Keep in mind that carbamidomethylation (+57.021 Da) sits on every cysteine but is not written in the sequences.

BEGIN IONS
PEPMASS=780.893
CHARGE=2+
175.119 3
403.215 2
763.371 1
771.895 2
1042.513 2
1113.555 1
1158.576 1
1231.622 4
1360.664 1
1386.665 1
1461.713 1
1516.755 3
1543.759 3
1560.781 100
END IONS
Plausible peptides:
1. VTETAGQESVRPMR	good
Mods: none | Formula: C63H109N21O23S | Monoisotopic mass: 1559.7726 Da | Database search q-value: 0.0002 | From protein: HTH-type transcriptional repressor KstR2 (kstR5, A0ABY3Z0C3) | Protein positions: 2-15 | Residues the ladder does not order: T4-R11, P12-M13
Marked peaks:
175.12 y1
403.22 y3
771.90 p-H2O 2+
1042.51 y9-NH3
1113.56 y10-NH3
1158.58 b11
1231.62 y11
1360.66 y12
1386.67 b13
1461.71 y13
1560.78 p

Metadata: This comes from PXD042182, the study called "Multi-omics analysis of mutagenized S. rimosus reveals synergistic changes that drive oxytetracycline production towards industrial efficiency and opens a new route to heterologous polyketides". The sample derives from Streptomyces rimosus subsp. rimosus. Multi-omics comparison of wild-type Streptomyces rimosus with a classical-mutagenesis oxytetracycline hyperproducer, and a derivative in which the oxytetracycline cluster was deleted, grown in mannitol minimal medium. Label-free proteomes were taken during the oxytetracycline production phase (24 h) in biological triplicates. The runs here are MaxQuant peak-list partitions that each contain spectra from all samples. Recorded for this sample: material: cells. Protease for the digest: trypsin. Source instrument: Q Exactive HF. Charge deconvolution was applied to those fragments whose charge was readable.